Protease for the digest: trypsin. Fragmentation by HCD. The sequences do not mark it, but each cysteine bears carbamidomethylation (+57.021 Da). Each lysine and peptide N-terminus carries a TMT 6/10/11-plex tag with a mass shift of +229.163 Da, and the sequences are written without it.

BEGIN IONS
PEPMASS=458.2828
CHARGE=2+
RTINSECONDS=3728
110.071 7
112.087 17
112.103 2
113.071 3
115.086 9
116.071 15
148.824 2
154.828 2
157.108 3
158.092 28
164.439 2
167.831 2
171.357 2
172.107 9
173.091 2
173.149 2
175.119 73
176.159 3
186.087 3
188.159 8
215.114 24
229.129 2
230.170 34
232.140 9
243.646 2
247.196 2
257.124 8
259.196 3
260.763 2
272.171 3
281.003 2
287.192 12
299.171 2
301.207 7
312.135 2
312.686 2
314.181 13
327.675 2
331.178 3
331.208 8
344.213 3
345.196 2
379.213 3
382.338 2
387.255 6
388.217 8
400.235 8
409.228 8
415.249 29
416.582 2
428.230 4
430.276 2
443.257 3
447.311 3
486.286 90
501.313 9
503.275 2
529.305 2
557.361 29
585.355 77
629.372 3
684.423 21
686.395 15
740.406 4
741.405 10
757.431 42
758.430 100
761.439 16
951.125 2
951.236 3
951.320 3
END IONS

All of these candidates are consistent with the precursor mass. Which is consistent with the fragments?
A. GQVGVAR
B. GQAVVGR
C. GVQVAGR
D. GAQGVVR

The peptide is GQAVVGR (B). For the b and y ions, the match counts are 5 for A, 11 for B, 5 for C and 5 for D.

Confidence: 99%
What each peak is:
175.119	y1 +R
232.140	y2 +G
331.208	y3 +V
430.276	y4 +V
501.313	y5 +A
629.372	y6 +Q
287.192	b1 +G
415.249	b2 +Q
486.286	b3 +A
585.355	b4 +V
684.423	b5 +V
157.108	y1-H2O
158.092	y1-NH3
215.114	y2-NH3
314.181	y3-NH3
259.196	a1
387.255	a2
557.361	a4
299.171	internal QAV
112.087	imm. R-NH3
230.170	tag ion